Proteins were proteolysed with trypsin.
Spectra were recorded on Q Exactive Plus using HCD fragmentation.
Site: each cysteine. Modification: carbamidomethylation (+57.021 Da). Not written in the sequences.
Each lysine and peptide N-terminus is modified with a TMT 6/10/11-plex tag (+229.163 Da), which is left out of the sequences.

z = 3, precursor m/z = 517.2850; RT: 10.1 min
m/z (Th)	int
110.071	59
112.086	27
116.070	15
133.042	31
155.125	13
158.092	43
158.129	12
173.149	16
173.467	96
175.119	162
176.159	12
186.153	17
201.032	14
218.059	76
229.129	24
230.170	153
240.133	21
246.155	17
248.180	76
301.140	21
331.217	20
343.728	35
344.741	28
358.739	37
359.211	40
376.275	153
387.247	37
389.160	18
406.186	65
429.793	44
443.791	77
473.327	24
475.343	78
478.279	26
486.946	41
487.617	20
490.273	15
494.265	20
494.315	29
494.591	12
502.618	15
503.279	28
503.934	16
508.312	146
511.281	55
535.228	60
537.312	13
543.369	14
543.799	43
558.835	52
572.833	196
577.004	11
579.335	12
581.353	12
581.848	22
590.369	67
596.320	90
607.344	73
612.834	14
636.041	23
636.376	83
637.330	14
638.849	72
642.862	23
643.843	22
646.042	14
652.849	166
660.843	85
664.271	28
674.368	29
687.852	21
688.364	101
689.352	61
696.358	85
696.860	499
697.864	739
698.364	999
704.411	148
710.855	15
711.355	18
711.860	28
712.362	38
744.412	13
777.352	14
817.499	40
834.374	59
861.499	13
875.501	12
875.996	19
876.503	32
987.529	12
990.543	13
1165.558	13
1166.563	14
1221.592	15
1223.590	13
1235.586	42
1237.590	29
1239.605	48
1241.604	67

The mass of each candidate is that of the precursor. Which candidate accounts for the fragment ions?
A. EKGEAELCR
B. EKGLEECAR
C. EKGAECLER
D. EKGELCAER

Answer: B

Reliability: very high, 99%
Labelled peaks: imm R-NH3 112.086; imm C(cam) 133.042; y1-NH3+ 158.092; y1+ 175.119; y2-NH3+ 229.129; tag ion 230.170; y2+ 246.155; a1+ 331.217; b2++ 358.739; b1+ 359.211; b3++ 387.247; y3-NH3+ 389.160; y3+ 406.186; b4++ 443.791; b5++ 508.312; prec-H2O+++ 511.281; y4+ 535.228; b6++ 572.833; y8++ 596.320; b7-H2O++ 643.843; b7++ 652.849; y5+ 664.271; b8++ 688.364; y6+ 777.352; y7+ 834.374